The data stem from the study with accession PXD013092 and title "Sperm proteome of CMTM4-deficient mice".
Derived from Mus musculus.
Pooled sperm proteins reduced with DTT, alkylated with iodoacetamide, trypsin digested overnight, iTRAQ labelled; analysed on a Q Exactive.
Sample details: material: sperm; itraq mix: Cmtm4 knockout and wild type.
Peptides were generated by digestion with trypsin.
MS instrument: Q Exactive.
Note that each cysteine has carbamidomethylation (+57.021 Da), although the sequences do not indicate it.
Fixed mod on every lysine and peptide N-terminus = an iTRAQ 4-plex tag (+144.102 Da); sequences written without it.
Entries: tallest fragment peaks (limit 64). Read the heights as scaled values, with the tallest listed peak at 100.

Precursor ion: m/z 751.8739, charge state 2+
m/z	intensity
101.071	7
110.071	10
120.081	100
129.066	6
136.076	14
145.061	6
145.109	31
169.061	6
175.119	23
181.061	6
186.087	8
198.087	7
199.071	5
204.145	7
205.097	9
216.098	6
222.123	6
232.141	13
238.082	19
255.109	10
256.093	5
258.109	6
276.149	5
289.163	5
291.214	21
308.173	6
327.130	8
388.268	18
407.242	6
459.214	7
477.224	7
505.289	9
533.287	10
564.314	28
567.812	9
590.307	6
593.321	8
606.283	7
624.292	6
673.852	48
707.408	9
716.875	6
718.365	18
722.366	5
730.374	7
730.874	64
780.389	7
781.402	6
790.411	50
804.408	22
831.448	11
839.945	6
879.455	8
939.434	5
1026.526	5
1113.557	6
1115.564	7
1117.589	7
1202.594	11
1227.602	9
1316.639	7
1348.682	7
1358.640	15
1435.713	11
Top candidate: MNSFVTDIFER - 0.99
Modified residues: only the fixed ones; Formula: C64[13C]3H103N16[15N]O20S; Mass error: -1.6 ppm; Share of listed intensity explained: 31%; Bonds covered: 7 of 10; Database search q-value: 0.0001; From protein: Histone H2B type 1-A (H2bc1, P70696); Organism: Mus musculus; Neutral mass: 1501.733 Da; Specificity: one end was not made by the enzyme; Residues whose order the peaks leave open: T6-D7, I8-E10
Fragment matches: 175.119 [y(1)] | 564.314 [y(4)] | 780.389 [y(6)] | 879.455 [y(7)] | 1026.526 [y(8)] | 1113.557 [y(9)] | 1227.602 [y(10)] | 276.149 [b(1)] | 477.224 [b(3)] | 624.292 [b(4)] | 939.434 [b(7)] | 459.214 [b(3)-H2O] | 606.283 [b(4)-H2O] | 120.081 [immonium F] | 145.109 [intact tag]